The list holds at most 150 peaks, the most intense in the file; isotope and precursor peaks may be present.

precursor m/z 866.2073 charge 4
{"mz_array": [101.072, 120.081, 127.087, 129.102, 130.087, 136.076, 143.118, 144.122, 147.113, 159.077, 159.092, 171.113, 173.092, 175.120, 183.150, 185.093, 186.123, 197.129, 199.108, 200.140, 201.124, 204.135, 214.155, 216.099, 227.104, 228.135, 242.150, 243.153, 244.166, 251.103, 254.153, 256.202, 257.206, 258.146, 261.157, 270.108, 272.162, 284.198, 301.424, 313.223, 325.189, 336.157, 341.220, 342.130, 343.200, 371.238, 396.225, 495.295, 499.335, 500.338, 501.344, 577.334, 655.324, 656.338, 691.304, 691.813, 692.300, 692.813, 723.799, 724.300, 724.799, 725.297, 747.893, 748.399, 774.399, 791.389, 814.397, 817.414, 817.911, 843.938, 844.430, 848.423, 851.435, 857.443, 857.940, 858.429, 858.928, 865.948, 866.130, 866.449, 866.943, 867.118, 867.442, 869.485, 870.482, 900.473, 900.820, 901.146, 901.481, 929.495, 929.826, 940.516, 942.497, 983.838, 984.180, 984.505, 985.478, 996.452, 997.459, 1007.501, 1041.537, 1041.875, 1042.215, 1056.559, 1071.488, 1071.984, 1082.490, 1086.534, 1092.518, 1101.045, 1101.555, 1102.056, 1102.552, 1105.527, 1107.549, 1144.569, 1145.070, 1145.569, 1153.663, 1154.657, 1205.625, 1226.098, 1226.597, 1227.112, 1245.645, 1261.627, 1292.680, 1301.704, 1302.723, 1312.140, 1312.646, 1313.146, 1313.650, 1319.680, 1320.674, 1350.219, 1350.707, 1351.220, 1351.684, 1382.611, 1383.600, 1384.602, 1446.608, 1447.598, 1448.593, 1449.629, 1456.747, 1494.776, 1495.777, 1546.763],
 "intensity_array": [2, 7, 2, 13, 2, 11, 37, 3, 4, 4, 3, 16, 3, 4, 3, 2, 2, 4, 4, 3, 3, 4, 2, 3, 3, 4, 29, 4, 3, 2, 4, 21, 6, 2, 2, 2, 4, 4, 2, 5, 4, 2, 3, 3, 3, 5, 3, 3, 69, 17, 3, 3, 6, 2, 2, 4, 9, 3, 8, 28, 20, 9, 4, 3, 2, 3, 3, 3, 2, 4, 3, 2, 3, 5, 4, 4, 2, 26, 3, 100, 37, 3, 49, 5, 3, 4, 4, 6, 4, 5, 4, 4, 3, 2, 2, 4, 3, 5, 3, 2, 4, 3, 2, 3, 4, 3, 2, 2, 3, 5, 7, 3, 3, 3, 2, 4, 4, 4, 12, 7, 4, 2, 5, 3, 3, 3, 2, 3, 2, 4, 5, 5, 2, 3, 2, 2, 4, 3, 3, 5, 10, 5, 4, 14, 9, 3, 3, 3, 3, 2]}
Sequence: GIAVTAYSPLGSPDRPWAKPEDPSLLEDPRVK
Reliability: probable, 90%
Close rivals: none close
Mods: none | Error: +0.3 ppm | Share of listed intensity explained: 32% | Bond coverage: 13 of 31 | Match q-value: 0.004 | Measured neutral mass: 3460.800 Da
Assigned peaks: [(147.113, "y1"), (499.335, "y4"), (1153.663, "y10"), (577.334, "y10(2+)"), (1494.776, "y13"), (747.893, "y13(2+)"), (940.516, "y16(2+)"), (1301.704, "y23(2+)"), (1350.219, "y24(2+)"), (900.473, "y24(3+)"), (929.495, "y25(3+)"), (983.838, "y26(3+)"), (1007.501, "y27(3+)"), (171.113, "b2"), (242.150, "b3"), (341.220, "b4"), (129.102, "y1-H2O"), (130.087, "y1-NH3"), (1292.680, "y23-H2O(2+)"), (495.295, "b6-H2O"), (1351.684, "b26-NH3(2+)"), (143.118, "a2"), (214.155, "a3"), (313.223, "a4"), (258.146, "internal LGS"), (272.162, "internal AVT"), (284.198, "internal IAV"), (336.157, "internal TAY"), (342.130, "internal PED"), (343.200, "internal AVTA"), (136.076, "immonium Y"), (159.092, "immonium W"), (144.122, "a2 isotope"), (243.153, "b3 isotope"), (500.338, "y4 isotope"), (501.344, "y4 2nd isotope"), (748.399, "y13(2+) isotope"), (929.826, "y25(3+) isotope"), (984.180, "y26(3+) isotope"), (1154.657, "y10 isotope"), (1495.777, "y13 isotope")]

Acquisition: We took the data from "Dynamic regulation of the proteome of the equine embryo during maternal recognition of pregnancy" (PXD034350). Sample from Equus caballus. Sample details: material: embryo (conceptus). Protease for the digest: trypsin. Mass spectrometer: Q Exactive HF. Fragmentation method: HCD.